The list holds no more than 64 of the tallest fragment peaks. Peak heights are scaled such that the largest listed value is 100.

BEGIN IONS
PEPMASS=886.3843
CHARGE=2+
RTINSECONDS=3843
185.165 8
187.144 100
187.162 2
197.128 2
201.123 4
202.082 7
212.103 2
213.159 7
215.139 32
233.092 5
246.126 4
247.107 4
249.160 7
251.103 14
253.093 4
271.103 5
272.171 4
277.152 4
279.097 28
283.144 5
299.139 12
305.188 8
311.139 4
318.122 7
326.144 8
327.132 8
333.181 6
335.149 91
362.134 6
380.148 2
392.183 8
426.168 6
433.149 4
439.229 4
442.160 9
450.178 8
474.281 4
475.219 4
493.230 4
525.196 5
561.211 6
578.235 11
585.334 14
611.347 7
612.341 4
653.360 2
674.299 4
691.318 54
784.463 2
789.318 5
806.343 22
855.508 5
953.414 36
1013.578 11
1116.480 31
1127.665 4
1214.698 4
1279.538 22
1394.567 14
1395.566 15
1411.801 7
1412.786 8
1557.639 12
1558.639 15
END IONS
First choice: TLYDYYFDLQDC[Carbamidomethyl]R
ID confidence: 99%
Lower-ranked matches: n/a
PTMs: carbamidomethylation on C12
Error: -1.1 ppm
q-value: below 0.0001
Source protein: Dynein heavy chain (LMXM_33_3880, E9B5I1)
Position in protein: 2510-2522
Precursor neutral mass: 1770.754 Da
Residues whose order the peaks leave open: T1-L2, C12-R13
Annotation:
a2+ 187.144
b2-H2O+ 197.128
b2+ 215.139
int(LY-CO) 249.160
int(YD-CO) 251.103
int(LY) 277.152
int(YD) 279.097
int(YF-CO) 283.144
int(YY-CO) 299.139
int(YF) 311.139
y2-NH3+ 318.122
int(YY) 327.132
y2+ 335.149
int(LYD) 392.183
int(YFD) 426.168
y3-NH3+ 433.149
int(YDY) 442.160
y3+ 450.178
b4-H2O+ 475.219
b4+ 493.230
y4-NH3+ 561.211
y4+ 578.235
y5+ 691.318
y6-NH3+ 789.318
y6+ 806.343
y7+ 953.414
y8+ 1116.480
y9+ 1279.538
y10+ 1394.567
y10+ isotope 1395.566
y11+ 1557.639
y11+ isotope 1558.639

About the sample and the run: The sample was sourced from Leishmania mexicana MHOM/GT/2001/U1103. Experimental condition: strain: MHOM/GT/2001/U1103 Cas9 T7; material: flagellar skeletons (axonemes) of promastigotes; genotype: parental (Cas9 T7); extract: detergent- and salt-insoluble flagellar skeleton fraction. Digestion was done with trypsin. Recorded with HCD fragmentation (instrument: Q Exactive).